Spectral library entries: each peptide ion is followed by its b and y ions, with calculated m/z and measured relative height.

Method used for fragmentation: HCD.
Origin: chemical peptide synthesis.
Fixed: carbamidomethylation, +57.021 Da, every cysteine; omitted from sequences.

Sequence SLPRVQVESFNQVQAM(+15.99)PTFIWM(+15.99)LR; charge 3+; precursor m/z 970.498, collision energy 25
1079.571/100 = y8
693.362/53 = b12(2+)
621.318/30 = y4
540.289/30 = y8(2+)
842.444/29 = b15(2+)
742.896/28 = b13(2+)
734.402/27 = y5
1297.643/22 = y10
1425.702/22 = y11
1226.606/20 = y9
909.515/18 = b8
1484.786/17 = b13
780.473/14 = b7
613.807/14 = y9(2+)
915.962/12 = b16(2+)
806.926/12 = b14(2+)
435.238/12 = y3
881.470/12 = y6
1385.717/12 = b12
629.333/12 = b11(2+)
1143.616/12 = b10
681.404/11 = b6
1257.659/10 = b11
713.354/9 = y11(2+)
1228.609/7 = y20(2+)
996.547/7 = b9
175.119/7 = y1
288.203/7 = y2
201.123/6 = b2
1612.844/5 = b14
553.346/5 = b5
762.889/5 = y12(2+)
982.518/4 = y7
1524.770/3 = y12
454.277/3 = b4
1683.881/3 = b15
649.325/2 = y10(2+)
1830.917/2 = b16
826.918/2 = y13(2+)
883.939/2 = y14(2+)
498.777/2 = b9(2+)
1145.089/1 = b20(2+)
964.488/1 = b17(2+)
572.311/1 = b10(2+)

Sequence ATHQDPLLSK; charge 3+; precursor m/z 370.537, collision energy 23
347.229/100 = y3
553.237/44 = b5
234.145/43 = y2
650.289/37 = b6
147.113/34 = y1
557.366/27 = y5
279.186/26 = y5(2+)
325.648/25 = b6(2+)
277.122/24 = b5(2+)
460.313/20 = y4
519.783/14 = y9(2+)
763.373/10 = b7
469.259/9 = y8(2+)
800.451/5 = y7
382.190/4 = b7(2+)
336.700/4 = y6(2+)
174.118/3 = y3(2+)

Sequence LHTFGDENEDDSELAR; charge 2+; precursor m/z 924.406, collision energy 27
251.150/100 = b2
1597.661/83 = y14
867.864/44 = y15(2+)
1496.614/42 = y13
352.198/34 = b3
1349.545/32 = y12
575.315/16 = y5
1177.497/16 = y10
690.342/11 = y6
1048.454/10 = y9
671.315/9 = b6
1292.524/7 = y11
799.334/7 = y14(2+)
805.369/7 = y7
359.240/6 = y3
175.119/6 = y1
1273.497/5 = b11
800.357/5 = b7
934.411/4 = y8
499.266/4 = b4
556.288/4 = b5
246.156/3 = y2
1158.470/3 = b10
914.400/2 = b8
1043.443/2 = b9
1673.693/2 = b15
1602.655/2 = b14
748.810/2 = y13(2+)
1489.571/1 = b13

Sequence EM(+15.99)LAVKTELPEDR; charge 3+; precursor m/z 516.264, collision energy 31
516.241/100 = y4
258.624/39 = y4(2+)
635.854/26 = y11(2+)
859.416/23 = y7
494.259/20 = y8(2+)
629.323/17 = b11(2+)
629.325/17 = y5
175.119/15 = y1
579.312/15 = y10(2+)
290.146/14 = y2
419.188/10 = y3
758.368/10 = y6
543.793/8 = y9(2+)
277.085/8 = b2
987.511/5 = y8
315.166/4 = y5(2+)
709.371/3 = y12(2+)
918.460/2 = b8
461.206/2 = b4
390.169/2 = b3
344.689/2 = b6(2+)
560.275/2 = b5
789.417/1 = b7
1086.579/1 = y9
1031.544/1 = b9